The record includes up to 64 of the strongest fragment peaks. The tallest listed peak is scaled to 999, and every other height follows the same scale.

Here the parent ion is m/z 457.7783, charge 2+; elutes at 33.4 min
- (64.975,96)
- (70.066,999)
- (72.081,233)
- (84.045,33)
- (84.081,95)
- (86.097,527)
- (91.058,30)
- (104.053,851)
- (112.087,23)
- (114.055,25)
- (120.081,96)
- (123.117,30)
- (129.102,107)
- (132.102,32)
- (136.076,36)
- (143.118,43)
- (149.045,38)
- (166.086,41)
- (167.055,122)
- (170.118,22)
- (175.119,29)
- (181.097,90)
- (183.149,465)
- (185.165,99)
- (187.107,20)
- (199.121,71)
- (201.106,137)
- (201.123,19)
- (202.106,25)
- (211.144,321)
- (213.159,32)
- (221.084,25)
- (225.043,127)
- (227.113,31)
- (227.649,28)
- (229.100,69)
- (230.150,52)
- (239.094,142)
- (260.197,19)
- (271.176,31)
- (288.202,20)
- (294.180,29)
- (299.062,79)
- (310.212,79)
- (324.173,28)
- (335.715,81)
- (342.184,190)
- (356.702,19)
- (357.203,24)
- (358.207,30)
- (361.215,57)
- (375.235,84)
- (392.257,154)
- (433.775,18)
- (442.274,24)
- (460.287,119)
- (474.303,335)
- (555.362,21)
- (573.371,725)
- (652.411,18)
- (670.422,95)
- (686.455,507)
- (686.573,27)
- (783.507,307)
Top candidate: MPLVVSRI (prob. 0.99)
Modified residues: none | Mass error: +0.2 ppm | Intensity explained: 76% | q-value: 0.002 | Measured neutral mass: 913.542 Da | Residues whose order the peaks leave open: none
Fragment assignments:
- (64.975,96) "unknown"
- (70.066,999) "imm. P"
- (72.081,233) "imm. V"
- (84.045,33) "unknown"
- (84.081,95) "unknown"
- (86.097,527) "imm. L/I"
- (91.058,30) "unknown"
- (104.053,851) "imm. M"
- (112.087,23) "imm. R-NH3"
- (114.055,25) "unknown"
- (120.081,96) "unknown"
- (123.117,30) "unknown"
- (129.102,107) "unknown"
- (132.102,32) "y1+"
- (136.076,36) "unknown"
- (143.118,43) "unknown"
- (149.045,38) "unknown"
- (166.086,41) "unknown"
- (167.055,122) "unknown"
- (170.118,22) "unknown"
- (175.119,29) "unknown"
- (181.097,90) "unknown"
- (183.149,465) "internal PL-CO"
- (185.165,99) "internal LV-CO"
- (187.107,20) "internal VS"
- (199.121,71) "unknown"
- (201.106,137) "a2+"
- (201.123,19) "unknown"
- (202.106,25) "unknown"
- (211.144,321) "internal PL"
- (213.159,32) "internal LV"
- (221.084,25) "unknown"
- (225.043,127) "unknown"
- (227.113,31) "unknown"
- (227.649,28) "unknown"
- (229.100,69) "b2+"
- (230.150,52) "unknown"
- (239.094,142) "unknown"
- (260.197,19) "unknown"
- (271.176,31) "y2-NH3+"
- (288.202,20) "y2+"
- (294.180,29) "unknown"
- (299.062,79) "unknown"
- (310.212,79) "internal PLV"
- (324.173,28) "b3-H2O+"
- (335.715,81) "unknown"
- (342.184,190) "b3+"
- (356.702,19) "unknown"
- (357.203,24) "unknown"
- (358.207,30) "y3-NH3+"
- (361.215,57) "unknown"
- (375.235,84) "y3+"
- (392.257,154) "y7++"
- (433.775,18) "unknown"
- (442.274,24) "internal VVSR"
- (460.287,119) "unknown"
- (474.303,335) "y4+"
- (555.362,21) "y5-H2O+"
- (573.371,725) "y5+"
- (652.411,18) "internal PLVVSR"
- (670.422,95) "unknown"
- (686.455,507) "y6+"
- (686.573,27) "unknown"
- (783.507,307) "y7+"

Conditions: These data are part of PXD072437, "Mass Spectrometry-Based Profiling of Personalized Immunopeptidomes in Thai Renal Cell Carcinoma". Sample origin: Homo sapiens. Sample details: material: kidney tumour tissue; clinical group: renal cell carcinoma; extract: HLA class I immunopeptides (W6/32 immunoprecipitation); fraction: 4. No protease was added before measurement. Spectra were acquired on Q Exactive HF.